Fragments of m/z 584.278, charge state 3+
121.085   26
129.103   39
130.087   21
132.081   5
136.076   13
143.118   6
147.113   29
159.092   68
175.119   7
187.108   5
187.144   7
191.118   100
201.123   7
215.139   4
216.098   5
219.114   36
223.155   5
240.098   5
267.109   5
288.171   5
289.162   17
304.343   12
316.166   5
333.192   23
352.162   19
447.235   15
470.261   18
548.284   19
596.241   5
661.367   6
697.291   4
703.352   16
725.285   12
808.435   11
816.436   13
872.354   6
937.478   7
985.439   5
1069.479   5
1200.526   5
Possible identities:
#1 FASNQEHEFITNWK [99%]
PTMs: none
Formula: C80H111N21O24
Calculated monoisotopic mass: 1749.8111 Da
Share of listed intensity explained: 64%
Measured neutral mass: 1749.812 Da
Order not fixed by the main ion series: F1-A2, S3-H7
Marked peaks:
147.113 → y1
333.192 → y2
447.235 → y3
548.284 → y4
661.367 → y5
808.435 → y6
937.478 → y7
219.114 → b2
129.103 → y1-18
130.087 → y1-17
316.166 → y2-17
191.118 → a2
187.144 → int IT-28
215.139 → int IT
216.098 → int TN
267.109 → int EH
159.092 → W immonium

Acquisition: Peptides were produced with trypsin as the protease. Data acquired on Q Exactive.